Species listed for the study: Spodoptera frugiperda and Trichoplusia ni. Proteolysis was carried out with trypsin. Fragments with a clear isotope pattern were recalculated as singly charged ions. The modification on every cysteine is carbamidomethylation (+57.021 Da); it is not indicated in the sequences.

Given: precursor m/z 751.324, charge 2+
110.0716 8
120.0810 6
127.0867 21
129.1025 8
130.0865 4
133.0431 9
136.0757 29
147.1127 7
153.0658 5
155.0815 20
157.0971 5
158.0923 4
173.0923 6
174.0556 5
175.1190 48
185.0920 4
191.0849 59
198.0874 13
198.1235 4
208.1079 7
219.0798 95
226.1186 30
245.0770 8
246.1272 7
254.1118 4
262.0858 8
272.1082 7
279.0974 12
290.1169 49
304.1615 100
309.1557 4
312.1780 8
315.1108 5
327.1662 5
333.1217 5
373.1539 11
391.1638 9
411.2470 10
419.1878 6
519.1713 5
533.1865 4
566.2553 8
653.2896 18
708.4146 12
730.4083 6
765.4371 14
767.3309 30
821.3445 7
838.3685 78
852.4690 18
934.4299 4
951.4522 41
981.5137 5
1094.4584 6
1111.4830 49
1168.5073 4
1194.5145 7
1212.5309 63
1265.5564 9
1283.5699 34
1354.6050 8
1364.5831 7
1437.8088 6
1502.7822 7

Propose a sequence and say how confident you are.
{"M(ox)AATCIANSFDER": "firm"}

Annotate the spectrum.
304.1615 (y2) | 219.0798 (b2) | 838.3685 (y7) | 1212.5309 (y10) | 191.0849 (a2) | 1111.4830 (y9) | 290.1169 (b3) | 175.1190 (y1) | 951.4522 (y8) | 1283.5699 (y11) | 767.3309 (y6) | 226.1186 (b3-CH4SO) | 155.0815 (b2-CH4SO) | 653.2896 (y5) | 373.1539 (b4-H2O) | 1265.5564 (y11-H2O) | 133.0431 (imm(C(cam))) | 391.1638 (b4) | 566.2553 (y4) | 245.0770 (DE internal) | 1354.6050 (y12) | 262.0858 (TC internal) | 821.3445 (y7-NH3) | 1194.5145 (y10-H2O) | 272.1082 (b3-H2O) | 419.1878 (y3) | 1094.4584 (y9-NH3) | 120.0810 (imm(F)) | 173.0923 (AT internal) | 315.1108 (ATC-H2O internal) | 327.1662 (b4-CH4SO) | 333.1217 (ATC internal) | 158.0923 (y1-NH3) | 533.1865 (b5-H2O) | 934.4299 (y8-NH3)

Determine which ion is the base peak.
m/z 304.1615 is labelled y2, which refers to the last 2 residues (ER), charge 1+.

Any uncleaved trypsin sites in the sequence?
None present.

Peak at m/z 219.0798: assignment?
The ion b2 gives the peak at m/z 219.0798; it corresponds to the first 2 residues (MA), charge 1+.